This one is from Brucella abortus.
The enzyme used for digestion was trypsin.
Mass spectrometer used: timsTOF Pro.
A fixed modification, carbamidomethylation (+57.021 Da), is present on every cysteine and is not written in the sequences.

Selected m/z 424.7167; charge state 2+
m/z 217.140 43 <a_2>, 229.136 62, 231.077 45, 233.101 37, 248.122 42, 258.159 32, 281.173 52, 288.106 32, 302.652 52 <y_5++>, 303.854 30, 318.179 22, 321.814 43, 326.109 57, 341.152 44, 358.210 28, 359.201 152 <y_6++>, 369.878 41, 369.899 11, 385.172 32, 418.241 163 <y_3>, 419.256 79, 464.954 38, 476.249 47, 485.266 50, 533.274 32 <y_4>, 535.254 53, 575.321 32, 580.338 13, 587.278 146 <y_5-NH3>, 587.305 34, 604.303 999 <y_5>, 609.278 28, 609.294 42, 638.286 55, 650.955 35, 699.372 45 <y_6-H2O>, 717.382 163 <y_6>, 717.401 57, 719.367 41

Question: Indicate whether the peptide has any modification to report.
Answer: None.

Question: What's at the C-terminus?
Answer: Residue: arginine (R).

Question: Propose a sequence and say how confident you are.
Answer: {"MLADKDR": 0.95}